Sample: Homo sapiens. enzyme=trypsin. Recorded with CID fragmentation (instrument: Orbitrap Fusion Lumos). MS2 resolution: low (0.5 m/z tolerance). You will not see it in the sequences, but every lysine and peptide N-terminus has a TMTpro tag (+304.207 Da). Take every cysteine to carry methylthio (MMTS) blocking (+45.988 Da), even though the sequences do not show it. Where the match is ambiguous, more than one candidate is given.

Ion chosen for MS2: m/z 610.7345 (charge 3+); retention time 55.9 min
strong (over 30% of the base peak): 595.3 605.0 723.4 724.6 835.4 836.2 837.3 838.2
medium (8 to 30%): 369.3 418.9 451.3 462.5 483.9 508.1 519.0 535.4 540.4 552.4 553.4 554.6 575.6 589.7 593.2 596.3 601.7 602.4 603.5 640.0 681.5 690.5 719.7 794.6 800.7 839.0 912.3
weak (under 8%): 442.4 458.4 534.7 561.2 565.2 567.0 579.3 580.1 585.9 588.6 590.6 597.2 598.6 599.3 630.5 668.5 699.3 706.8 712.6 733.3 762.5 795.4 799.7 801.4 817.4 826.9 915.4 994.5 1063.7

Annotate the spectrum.
451.3 y1 +K, 552.4 y2 +T, 681.5 y3 +E, 794.6 y4 +I, 994.5 y6 +SI, 369.3 b1^2+ +K, 418.9 b2^2+ +V, 462.5 b3^2+ +S, 519.0 b4^2+ +I, 575.6 b5^2+ +I, 640.0 b6^2+ +E, 690.5 b7^2+ +T, 535.4 y2-NH3, 605.0 precursor-H2O^3+, 553.4 y2 isotope, 795.4 y4 isotope

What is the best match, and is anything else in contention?
KVSIIETK (confidence 99%)

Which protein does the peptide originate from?
Sentrin-specific protease 2 (SENP2, Q9HC62), residues 342 to 349.

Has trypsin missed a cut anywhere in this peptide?
1 missed: after K1.

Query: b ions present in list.
b1, b2, b3, b4, b5, b6 and b7.

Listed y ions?
y1, y2, y3, y4 and y6.